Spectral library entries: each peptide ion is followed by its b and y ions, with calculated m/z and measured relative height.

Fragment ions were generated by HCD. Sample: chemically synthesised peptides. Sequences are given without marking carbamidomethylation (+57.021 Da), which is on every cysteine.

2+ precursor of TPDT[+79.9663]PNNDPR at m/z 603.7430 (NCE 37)
175.1190(110) y1
199.1077(40) b2
272.1717(999) y2
314.1347(30) b3
495.1487(20) b4
712.3373(110) y6
935.3142(20) b8
1008.3782(10) y8

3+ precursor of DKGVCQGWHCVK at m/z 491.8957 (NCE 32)
147.1128(330) y1
244.1292(170) b2
246.1812(100) y2
272.1390(230) y4 2+
280.6285(30) b5 2+
301.1506(80) b3
365.1787(70) y5 2+
393.6894(90) y6 2+
400.2191(130) b4
406.2119(559) y3
457.7187(20) y7 2+
466.2082(20) b8 2+
534.7376(70) b9 2+
537.7340(769) y8 2+
543.2708(819) y4
560.2497(90) b5
587.2682(150) y9 2+
614.7529(80) b10 2+
615.7790(999) y10 2+
664.2872(20) b11 2+
679.8265(30) y11 2+
688.3083(40) b6
729.3501(210) y5
745.3298(60) b7
786.3716(579) y6
914.4301(150) y7
931.4091(30) b8
1068.4680(20) b9
1074.4608(200) y8

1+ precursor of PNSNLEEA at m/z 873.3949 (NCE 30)
212.1030(969) b2
299.1350(679) b3
413.1779(999) b4
526.2620(699) b5
655.3046(539) b6
784.3472(230) b7

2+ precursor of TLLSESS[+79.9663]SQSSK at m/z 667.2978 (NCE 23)
147.1128(70) y1
215.1390(859) b2
234.1448(60) y2
321.1768(50) y3
328.2231(410) b3
415.2551(120) b4
544.2977(90) b5
560.2319(779) y10 2+
616.7739(50) y11 2+
631.3297(70) b6
703.2658(130) y6
790.2979(370) y7
919.3405(210) y8
1006.3725(999) y9
1119.4565(799) y10

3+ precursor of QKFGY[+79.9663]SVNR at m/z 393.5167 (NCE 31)
175.1190(290) y1
194.6188(10) y3 2+
289.1619(999) y2
388.1604(20) y6 2+
388.2303(470) y3
461.6946(30) y7 2+
475.2623(759) y4
525.7421(60) y8 2+
718.2920(120) y5
775.3134(380) y6
922.3818(220) y7

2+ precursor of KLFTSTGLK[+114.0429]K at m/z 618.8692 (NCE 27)
147.1128(90) y1
242.1863(160) b2
389.2507(220) y2
490.3024(40) b4
498.2797(40) y8 2+
502.3347(30) y3
545.8164(50) b9 2+
554.8217(50) y9 2+
559.3562(90) y4
577.3344(30) b5
660.4039(120) y5
678.3821(30) b6
747.4359(270) y6
848.4836(480) y7
995.5520(999) y8
1090.6255(140) b9
1108.6361(470) y9

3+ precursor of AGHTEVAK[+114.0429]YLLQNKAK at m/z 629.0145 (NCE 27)
147.1128(236) y1
218.1499(157) y2
266.1248(370) b3
346.2449(56) y3
351.2189(45) y6 2+
367.1725(180) b4
407.7609(112) y7 2+
454.7329(213) b8 2+
460.2878(236) y4
489.2926(112) y8 2+
496.2150(202) b5
536.2645(247) b9 2+
588.3464(505) y5
592.8066(292) b10 2+
595.2834(326) b6
610.3615(314) y9 2+
645.8801(191) y10 2+
649.3486(112) b11 2+
666.3206(449) b7
695.4142(168) y11 2+
701.4304(999) y6
713.3779(56) b12 2+
759.9355(258) y12 2+
770.3994(79) b13 2+
810.4594(819) y13 2+
814.5145(662) y7
869.9654(224) b15 2+
878.9888(112) y14 2+
908.4584(202) b8
977.5778(539) y8
1071.5217(123) b9
1184.6058(56) b10

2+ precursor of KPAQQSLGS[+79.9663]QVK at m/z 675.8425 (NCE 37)
147.1128(999) y1
226.1550(500) b2
246.1812(452) y2
297.1921(178) b3
374.2398(59) y3
405.7271(59) b8 2+
553.3093(214) b5
640.3413(214) b6
753.4254(452) b7
798.3757(59) y7
810.4468(357) b8
1222.5828(48) y11

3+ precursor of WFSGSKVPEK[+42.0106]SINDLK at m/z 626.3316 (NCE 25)
147.1128(20) y1
260.1969(70) y2
334.1550(110) b2
421.1870(20) b3
489.2667(10) y4
543.2955(90) y9 2+
602.3508(10) y5
689.3828(50) y6
700.3932(20) y12 2+
728.9039(120) y13 2+
772.4199(999) y14 2+
792.4039(20) b7
809.3990(10) b14 2+
845.9542(260) y15 2+
859.4883(20) y7
865.9410(10) b15 2+
1085.5837(170) y9
1184.6521(20) y10

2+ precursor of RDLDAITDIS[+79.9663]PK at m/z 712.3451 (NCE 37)
147.1128(160) y1
244.1656(300) y2
272.1353(80) b2
393.2112(30) b7 2+
500.2463(360) b4
507.2667(20) b9 2+
571.2834(150) b5
634.2945(110) y11 2+
684.3675(160) b6
785.4152(80) b7
900.4421(999) b8
1013.5262(70) b9
1039.4707(170) y9

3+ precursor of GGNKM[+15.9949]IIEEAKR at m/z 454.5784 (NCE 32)
115.0502(80) b2
175.1190(160) y1
187.6292(70) y3 2+
252.1505(20) y4 2+
252.6154(30) b5 2+
303.2139(60) y2
309.1574(20) b6 2+
316.6718(60) y5 2+
357.1881(90) b4
373.2138(90) y6 2+
374.2510(190) y3
429.7558(50) y7 2+
503.2936(440) y4
504.2235(110) b5
567.3210(10) y9 2+
617.3076(210) b6
624.3425(80) y10 2+
632.3362(999) y5
652.8532(30) y11 2+
730.3916(20) b7
745.4203(280) y6
858.5043(70) y7
1005.5397(20) y8

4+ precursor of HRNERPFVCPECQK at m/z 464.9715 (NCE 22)
147.1128(40) y1
275.1714(10) y2
313.1632(30) b7 3+
331.1523(380) y5 2+
346.1860(110) b8 3+
395.7070(20) b6 2+
399.5296(699) b9 3+
411.1677(90) y6 2+
435.2020(210) y3
440.8778(20) y10 3+
469.2412(150) b7 2+
474.8947(60) b11 3+
518.7754(999) b8 2+
564.2446(90) y4
598.7907(579) b9 2+
661.2974(999) y5
711.8384(60) b11 2+
791.8537(20) b12 2+
821.3281(30) y6

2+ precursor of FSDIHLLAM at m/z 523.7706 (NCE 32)
150.0583(999) y1
221.0954(500) y2
235.1077(230) b2
300.6425(60) b5 2+
350.1347(110) b3
357.1845(190) b6 2+
584.3225(120) y5
600.2776(529) b5
697.4066(70) y6
713.3617(679) b6
812.4335(130) y7
826.4457(330) b7
897.4828(180) b8
899.4655(190) y8

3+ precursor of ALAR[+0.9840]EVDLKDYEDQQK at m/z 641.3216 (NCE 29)
147.1128(90) y1
185.1284(849) b2
256.1656(150) b3
275.1714(40) y2
403.2299(120) y3
499.2875(20) b9 2+
518.2569(110) y4
527.2460(90) y8 2+
583.7880(460) y9 2+
647.2995(120) y5
690.8357(350) y11 2+
755.3570(999) y12 2+
810.3629(170) y6
833.8996(150) y13 2+
869.4182(589) y14 2+
925.3898(450) y7
925.9601(40) y15 2+
1053.4847(150) y8
1166.5688(80) y9
1281.5957(80) y10